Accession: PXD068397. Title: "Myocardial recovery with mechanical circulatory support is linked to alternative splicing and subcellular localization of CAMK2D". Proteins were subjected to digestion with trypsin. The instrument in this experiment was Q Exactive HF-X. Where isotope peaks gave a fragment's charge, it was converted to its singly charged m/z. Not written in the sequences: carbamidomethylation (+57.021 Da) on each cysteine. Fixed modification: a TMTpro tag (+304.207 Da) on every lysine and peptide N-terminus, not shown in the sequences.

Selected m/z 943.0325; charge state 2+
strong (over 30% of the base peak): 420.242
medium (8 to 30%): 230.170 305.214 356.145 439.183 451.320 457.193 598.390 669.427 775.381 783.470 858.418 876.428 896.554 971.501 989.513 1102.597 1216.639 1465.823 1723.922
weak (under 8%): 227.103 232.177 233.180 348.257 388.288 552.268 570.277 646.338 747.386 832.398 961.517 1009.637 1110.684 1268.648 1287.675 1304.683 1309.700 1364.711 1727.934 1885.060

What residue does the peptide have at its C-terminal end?
That is lysine (K).

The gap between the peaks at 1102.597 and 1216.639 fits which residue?
The residue matching the gap of 114.042 is asparagine (N), residue mass 114.043.

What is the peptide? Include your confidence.
DPEETILNAFK - confident

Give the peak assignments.
227.10 (int(PE)), 305.21 (whole tag), 356.15 (int(PEE)), 420.24 (b1), 451.32 (y1), 457.19 (int(PEET)), 570.28 (int(PEETI)), 598.39 (y2), 646.34 (b3), 669.43 (y3), 747.39 (a4), 775.38 (b4), 783.47 (y4), 858.42 (b5-H2O), 876.43 (b5), 896.55 (y5), 961.52 (a6), 971.50 (b6-H2O), 989.51 (b6), 1009.64 (y6), 1102.60 (b7), 1110.68 (y7), 1216.64 (b8), 1287.68 (b9), 1465.82 (y10), 1885.06 (prec)

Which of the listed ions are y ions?
y1, y2, y3, y4, y5, y6, y7 and y10.

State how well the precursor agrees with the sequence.
Compared with the calculated m/z (943.0318), the error amounts to +0.8 ppm.

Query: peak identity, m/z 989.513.
At m/z 989.513: b6, corresponding to the first 6 residues (DPEETI), charge 1+.

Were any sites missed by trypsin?
No.